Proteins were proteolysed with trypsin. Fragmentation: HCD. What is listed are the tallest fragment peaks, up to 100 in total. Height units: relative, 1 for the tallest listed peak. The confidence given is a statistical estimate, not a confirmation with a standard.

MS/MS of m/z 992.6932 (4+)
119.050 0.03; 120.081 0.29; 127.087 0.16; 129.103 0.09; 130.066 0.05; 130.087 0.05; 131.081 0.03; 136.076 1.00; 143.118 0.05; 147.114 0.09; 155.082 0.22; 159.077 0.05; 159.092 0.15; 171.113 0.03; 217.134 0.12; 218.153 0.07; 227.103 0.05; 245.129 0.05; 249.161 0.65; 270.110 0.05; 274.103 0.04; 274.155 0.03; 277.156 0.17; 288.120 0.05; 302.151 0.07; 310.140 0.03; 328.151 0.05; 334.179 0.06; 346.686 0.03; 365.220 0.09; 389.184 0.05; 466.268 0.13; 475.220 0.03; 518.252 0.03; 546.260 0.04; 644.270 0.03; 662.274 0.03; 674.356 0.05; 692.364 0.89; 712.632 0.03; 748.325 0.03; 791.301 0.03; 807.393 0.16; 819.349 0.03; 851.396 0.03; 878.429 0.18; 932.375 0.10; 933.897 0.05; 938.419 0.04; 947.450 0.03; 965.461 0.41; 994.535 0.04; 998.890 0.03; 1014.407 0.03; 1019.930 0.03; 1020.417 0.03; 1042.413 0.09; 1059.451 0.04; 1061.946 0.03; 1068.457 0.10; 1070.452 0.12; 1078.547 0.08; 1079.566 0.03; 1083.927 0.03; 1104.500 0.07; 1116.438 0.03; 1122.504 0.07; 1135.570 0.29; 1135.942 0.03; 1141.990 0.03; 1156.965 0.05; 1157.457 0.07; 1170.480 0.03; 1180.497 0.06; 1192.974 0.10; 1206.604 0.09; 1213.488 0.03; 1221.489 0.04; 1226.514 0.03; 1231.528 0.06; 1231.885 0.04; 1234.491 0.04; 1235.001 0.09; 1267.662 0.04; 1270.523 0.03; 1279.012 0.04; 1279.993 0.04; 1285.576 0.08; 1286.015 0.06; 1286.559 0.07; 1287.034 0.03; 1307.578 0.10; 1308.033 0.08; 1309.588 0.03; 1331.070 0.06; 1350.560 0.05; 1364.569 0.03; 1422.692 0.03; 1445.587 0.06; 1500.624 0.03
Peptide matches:
#1 YLGPFSGESPSYLTGEFPGDYGWDTAGLSADPETFAK with a potassium ion in place of a proton (+37.956 Da) (unlocalised) (0.90)
Fragment annotation: 120.081 imm F, 127.087 internal GP-CO, 129.103 y1-H2O, 130.087 y1-NH3, 131.081 internal TG-CO, 136.076 imm Y, 143.118 internal LG-CO, 147.114 y1, 155.082 internal GP, 159.077 internal TG, 159.092 imm W, 171.113 internal LG, 217.134 internal PF-CO, 218.153 y2, 227.103 internal PE, 245.129 internal PF, 249.161 a2, 270.110 internal TGE-H2O, 274.103 internal SGE, 277.156 b2, 288.120 internal TGE, 302.151 internal GPF, 310.140 internal PET-H2O, 328.151 internal PET, 334.179 b3, 346.686 y6++, 365.220 y3, 389.184 internal GPFS, 466.268 y4, 475.220 internal PETF, 546.260 internal PETFA, 674.356 y6-H2O, 692.364 y6, 807.393 y7, 851.396 b8, 878.429 y8, 947.450 y9-H2O, 965.461 y9, 1019.930 y19++, 1059.451 y20-H2O++, 1068.457 y20++, 1078.547 y10, 1104.500 b11-H2O, 1135.570 y11, 1141.990 y21++, 1206.604 y12, 1226.514 y23-NH3++, 1285.576 b12, 1422.692 y14